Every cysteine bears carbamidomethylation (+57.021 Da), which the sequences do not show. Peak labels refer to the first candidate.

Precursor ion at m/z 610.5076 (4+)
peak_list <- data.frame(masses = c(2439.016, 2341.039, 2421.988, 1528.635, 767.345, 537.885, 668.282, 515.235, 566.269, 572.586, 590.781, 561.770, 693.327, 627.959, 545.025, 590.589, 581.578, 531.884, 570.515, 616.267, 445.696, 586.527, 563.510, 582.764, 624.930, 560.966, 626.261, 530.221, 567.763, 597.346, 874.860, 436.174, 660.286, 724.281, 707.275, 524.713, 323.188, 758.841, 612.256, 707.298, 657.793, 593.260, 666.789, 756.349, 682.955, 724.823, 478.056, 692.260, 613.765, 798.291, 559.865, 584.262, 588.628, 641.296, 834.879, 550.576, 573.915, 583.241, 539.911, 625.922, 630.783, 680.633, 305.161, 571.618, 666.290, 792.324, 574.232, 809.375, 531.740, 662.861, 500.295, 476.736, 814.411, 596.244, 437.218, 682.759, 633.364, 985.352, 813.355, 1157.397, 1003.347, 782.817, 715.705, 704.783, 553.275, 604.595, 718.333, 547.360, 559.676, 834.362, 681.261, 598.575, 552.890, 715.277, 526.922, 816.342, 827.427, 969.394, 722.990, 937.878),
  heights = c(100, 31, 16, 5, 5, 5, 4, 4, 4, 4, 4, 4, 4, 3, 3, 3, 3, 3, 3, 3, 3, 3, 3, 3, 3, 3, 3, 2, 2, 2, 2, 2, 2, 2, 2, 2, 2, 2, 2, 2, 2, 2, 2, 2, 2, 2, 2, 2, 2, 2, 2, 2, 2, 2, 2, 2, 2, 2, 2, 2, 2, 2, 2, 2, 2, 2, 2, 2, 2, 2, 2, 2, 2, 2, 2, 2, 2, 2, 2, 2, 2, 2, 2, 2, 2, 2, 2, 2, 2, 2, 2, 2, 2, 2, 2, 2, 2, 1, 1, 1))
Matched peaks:
437.218: y3
693.327: y5
572.586: y12+++
724.281: b5
436.174: b6++
937.878: b13++
668.282: b14+++
305.161: y2-NH3
813.355: y6-NH3
2439.016: parent
Best hit: RRS(+79.97)DEFRPQNY(+79.97)HQQDFR
Certainty: strong, 90%
PTMs: phosphorylation on S3 and phosphorylation on Y11 | Molecular formula: C97H145N35O36P2 | Mass error: -2.2 ppm | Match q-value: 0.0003 | Protein: Chromodomain-helicase-DNA-binding protein 2 (CHD2, O14647) | Stretches of unproven order: R1-E5, R7-H12, D15-R17

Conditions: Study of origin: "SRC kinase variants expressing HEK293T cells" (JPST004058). The sample was obtained from Homo sapiens. The sample: strain: HEK293T; material: cell lysate; extract: TiO2 phosphopeptide enrichment. The sample was digested using trypsin.